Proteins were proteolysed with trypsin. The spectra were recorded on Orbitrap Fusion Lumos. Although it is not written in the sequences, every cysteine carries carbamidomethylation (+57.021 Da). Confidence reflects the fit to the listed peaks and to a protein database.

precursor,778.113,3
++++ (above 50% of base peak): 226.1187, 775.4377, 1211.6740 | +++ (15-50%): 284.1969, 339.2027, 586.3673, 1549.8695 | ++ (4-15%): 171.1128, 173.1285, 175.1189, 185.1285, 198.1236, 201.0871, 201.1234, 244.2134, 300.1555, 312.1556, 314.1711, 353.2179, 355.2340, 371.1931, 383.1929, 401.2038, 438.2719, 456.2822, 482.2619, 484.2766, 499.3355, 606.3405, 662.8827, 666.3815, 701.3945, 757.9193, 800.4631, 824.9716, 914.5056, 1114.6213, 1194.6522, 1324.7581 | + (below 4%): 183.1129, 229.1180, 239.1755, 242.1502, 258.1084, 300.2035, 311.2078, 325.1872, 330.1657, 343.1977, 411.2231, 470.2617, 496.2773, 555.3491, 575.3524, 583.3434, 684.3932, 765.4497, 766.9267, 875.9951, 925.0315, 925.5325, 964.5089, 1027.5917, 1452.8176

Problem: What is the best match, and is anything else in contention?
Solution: GLIAEVTVPQLPSLNVDSPVKR
Certainty: confident
Lower-ranked matches: -

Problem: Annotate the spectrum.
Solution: 1211.6740: y11 | 775.4377: y14++ | 226.1187: int. PQ | 1549.8695: y14 | 339.2027: int. PQL | 284.1969: b3 | 586.3673: y5 | 1324.7581: y12 | 606.3405: y11++ | 662.8827: y12++ | 914.5056: y8 | 171.1128: b2 | 201.0871: int. AE | 355.2340: b4 | 175.1189: y1 | 824.9716: y15++ | 701.3945: y6 | 300.1555: int. AEV | 201.1234: int. VT | 484.2766: b5 | 312.1556: int. EVT-H2O | 666.3815: b7-H2O | 1114.6213: y10 | 173.1285: int. VT-CO | 185.1285: int. IA | 198.1236: int. PQ-CO | 401.2038: int. AEVT | 800.4631: y7 | 314.1711: int. IAE | 1194.6522: y11-NH3 | 456.2822: a5 | 438.2719: int. VPQL | 499.3355: y4 | 183.1129: int. VT-H2O | 330.1657: int. EVT | 925.5325: y17++ 13C | 766.9267: y14-NH3++ | 1027.5917: y9 | 1452.8176: y13 | 765.4497: b8-H2O | 325.1872: int. VPQ | 242.1502: int. QL | 583.3434: b6 | 555.3491: a6 | 229.1180: int. EV | 684.3932: b7 | 925.0315: y17++

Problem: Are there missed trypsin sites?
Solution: Yes: after K21 (1 in all).